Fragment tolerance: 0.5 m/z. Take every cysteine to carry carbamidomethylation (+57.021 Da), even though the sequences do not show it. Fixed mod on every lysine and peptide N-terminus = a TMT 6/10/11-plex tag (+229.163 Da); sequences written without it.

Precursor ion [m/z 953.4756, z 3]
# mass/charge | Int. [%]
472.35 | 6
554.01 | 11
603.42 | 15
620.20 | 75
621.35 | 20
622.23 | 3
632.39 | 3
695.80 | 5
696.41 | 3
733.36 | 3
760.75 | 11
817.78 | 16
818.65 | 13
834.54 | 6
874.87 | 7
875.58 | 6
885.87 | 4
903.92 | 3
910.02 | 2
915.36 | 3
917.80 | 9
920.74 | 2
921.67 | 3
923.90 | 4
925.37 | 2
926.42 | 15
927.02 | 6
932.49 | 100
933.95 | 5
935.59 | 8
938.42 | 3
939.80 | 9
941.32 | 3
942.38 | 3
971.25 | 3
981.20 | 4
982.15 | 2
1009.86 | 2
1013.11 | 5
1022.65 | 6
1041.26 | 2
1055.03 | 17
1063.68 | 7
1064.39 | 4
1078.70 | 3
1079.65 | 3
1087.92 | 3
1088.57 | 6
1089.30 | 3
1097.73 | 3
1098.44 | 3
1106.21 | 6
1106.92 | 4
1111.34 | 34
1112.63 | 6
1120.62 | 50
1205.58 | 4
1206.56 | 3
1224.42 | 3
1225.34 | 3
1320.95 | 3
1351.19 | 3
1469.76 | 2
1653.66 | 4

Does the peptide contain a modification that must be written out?
Yes. Modification list: oxidation on M13.

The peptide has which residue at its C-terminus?
R, that is, arginine.

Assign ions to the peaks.
b4++ (472.35); b5++ (554.01); b6++ (603.42); y5 (620.20); y5 13C (621.35); y6 (733.36); b9++ (760.75); b10++ (817.78); b11++ (874.87); b4-NH3 (926.42); b12++ (939.80); b13++ (1013.11); b5-H2O (1088.57); b15-H2O++ (1111.34); b6 (1205.58); b6 13C (1206.56); y10 (1224.42); y10 13C (1225.34); y14 (1653.66)

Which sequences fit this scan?
EKNLYVGQEDNEM[Oxidation]TIPTCSR - 99%